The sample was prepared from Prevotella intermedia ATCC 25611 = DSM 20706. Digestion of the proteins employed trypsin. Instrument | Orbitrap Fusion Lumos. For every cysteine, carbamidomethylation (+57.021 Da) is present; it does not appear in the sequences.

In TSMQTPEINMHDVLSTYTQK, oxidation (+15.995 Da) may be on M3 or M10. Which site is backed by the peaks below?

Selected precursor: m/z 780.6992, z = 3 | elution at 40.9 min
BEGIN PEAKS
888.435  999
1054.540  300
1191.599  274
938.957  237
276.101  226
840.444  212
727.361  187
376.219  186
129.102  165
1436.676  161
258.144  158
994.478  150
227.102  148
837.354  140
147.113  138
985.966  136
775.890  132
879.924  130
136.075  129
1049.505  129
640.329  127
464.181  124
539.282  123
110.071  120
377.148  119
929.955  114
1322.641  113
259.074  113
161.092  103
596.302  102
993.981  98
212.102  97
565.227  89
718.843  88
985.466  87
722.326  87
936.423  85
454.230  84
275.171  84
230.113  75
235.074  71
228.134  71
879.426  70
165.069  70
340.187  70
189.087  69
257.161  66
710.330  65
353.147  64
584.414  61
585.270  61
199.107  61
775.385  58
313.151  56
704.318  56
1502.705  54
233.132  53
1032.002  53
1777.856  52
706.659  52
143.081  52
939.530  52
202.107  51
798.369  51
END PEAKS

The modified site is M3, giving TSM(ox)QTPEINMHDVLSTYTQK. Ion evidence (y15^2 at 888.435, y16^2 at 938.957 and y12 at 1436.676) fits M3, not M10.

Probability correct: 0.99
Fragment matches:
mz,ion
147.113,y1
275.171,y2
376.219,y3
539.282,y4
640.329,y5
727.361,y6
840.444,y7
1054.540,y9
1191.599,y10
596.302,y10^2
1322.641,y11
1436.676,y12
718.843,y12^2
775.385,y13^2
888.435,y15^2
938.957,y16^2
189.087,b2
464.181,b4
565.227,b5
129.102,y1-18
257.161,y2-18
258.144,y2-17
710.330,y6-17
879.426,y15-18^2
879.924,y15-17^2
929.955,y16-18^2
993.981,y17-18^2
994.478,y17-17^2
798.369,b14-18^2
161.092,a2
199.107,internal TP
212.102,internal QT-18
227.102,internal PE
228.134,internal IN
230.113,internal QT
235.074,internal SM(ox)
276.101,internal M(ox)Q
340.187,internal PEI
377.148,internal M(ox)QT
454.230,internal PEIN
585.270,internal PEINM
722.326,internal PEINMH
110.071,Imm-H
136.075,Imm-Y